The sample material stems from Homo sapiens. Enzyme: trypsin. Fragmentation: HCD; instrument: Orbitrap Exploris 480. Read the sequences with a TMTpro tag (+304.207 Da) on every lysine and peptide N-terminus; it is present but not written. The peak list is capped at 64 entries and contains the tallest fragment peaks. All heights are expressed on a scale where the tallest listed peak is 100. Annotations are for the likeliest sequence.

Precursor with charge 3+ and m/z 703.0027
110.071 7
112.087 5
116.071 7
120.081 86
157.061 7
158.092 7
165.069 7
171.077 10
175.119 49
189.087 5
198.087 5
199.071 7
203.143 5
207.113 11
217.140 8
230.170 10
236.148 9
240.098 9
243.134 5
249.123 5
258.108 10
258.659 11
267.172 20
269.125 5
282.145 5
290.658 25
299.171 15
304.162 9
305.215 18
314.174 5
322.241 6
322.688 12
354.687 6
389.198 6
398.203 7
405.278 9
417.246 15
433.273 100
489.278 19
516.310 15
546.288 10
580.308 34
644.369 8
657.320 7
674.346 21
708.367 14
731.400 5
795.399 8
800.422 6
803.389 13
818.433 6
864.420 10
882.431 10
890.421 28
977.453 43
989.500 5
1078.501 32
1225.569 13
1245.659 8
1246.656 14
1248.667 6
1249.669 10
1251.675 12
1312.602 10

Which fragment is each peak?
immonium R-NH3 (112.087) | immonium F (120.081) | y1-NH3 (158.092) | int. TS-H2O (171.077) | y1 (175.119) | int. TS (189.087) | int. EQ-H2O (240.098) | int. EL (243.134) | int. FT (249.123) | int. EQ (258.108) | y2 (304.162) | intact tag (305.215) | a1 (405.278) | y3 (417.246) | b1 (433.273) | b2-CH4SO (516.310) | y4 (546.288) | b2 (580.308) | b3-CH4SO (644.369) | y5-NH3 (657.320) | y5 (674.346) | b3 (708.367) | b4-CH4SO (731.400) | b4 (795.399) | y6 (803.389) | b5-CH4SO (818.433) | b5-H2O (864.420) | b5 (882.431) | y7 (890.421) | y8 (977.453) | y9 (1078.501) | y10 (1225.569) | y11 (1312.602)

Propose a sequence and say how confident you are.
QM(ox)QSSFTSSEQELER
Probability: 99%
Alternatives: none in contention

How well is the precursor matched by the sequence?
The m/z calculates to 703.0026, so the error is +0.1 ppm.